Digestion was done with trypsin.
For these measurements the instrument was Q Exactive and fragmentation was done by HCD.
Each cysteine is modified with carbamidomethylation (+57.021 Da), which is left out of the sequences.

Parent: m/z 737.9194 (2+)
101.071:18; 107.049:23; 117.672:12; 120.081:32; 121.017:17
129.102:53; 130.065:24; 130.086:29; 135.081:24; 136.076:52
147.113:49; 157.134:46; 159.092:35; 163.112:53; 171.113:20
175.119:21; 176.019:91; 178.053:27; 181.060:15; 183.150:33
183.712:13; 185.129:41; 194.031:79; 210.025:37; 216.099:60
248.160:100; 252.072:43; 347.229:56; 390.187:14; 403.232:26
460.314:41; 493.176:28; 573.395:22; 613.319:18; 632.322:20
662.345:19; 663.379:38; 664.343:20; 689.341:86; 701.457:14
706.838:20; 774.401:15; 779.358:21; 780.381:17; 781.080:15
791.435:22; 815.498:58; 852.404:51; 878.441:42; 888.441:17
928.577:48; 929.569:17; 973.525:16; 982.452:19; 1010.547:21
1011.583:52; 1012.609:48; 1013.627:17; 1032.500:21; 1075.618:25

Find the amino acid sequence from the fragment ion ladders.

Converting the precursor at m/z 737.9194 (2+) to neutral mass gives 1473.824 Da.

For the y series, read from the C-terminus and start from water plus a proton (19.018):
y1 147.113: +128.095 = K
y2 248.160: +101.047 = T
y3 347.229: +99.069 = V
y4 460.314: +113.085 = L/I
y5 573.395: +113.081 = L/I
y6 701.457: +128.062 = Q
y7 815.498: +114.041 = N
y8 928.577: +113.079 = L/I
y9 1075.618: +147.041 = M(+15.99)
Mass difference, last y ion to MH+: 399.21 = a gap, not read here

Reading, N- to C-terminus: <399.21>M[Oxidation]LNQLLVTK (unresolved stretches are given as masses). I and L are not distinguished.

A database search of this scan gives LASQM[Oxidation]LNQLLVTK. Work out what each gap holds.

LASQ weighs 399.212, for the gap of 399.21.
Total: 1473.823 Da calculated, 1473.824 Da from the precursor.

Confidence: firm, 99%
Peak annotations: 101.071 (immonium Q) | 129.102 (y1-H2O) | 130.086 (y1-NH3) | 147.113 (y1) | 157.134 (a2) | 185.129 (b2) | 248.160 (y2) | 347.229 (y3) | 460.314 (y4) | 573.395 (y5) | 701.457 (y6) | 815.498 (y7) | 928.577 (y8) | 1075.618 (y9)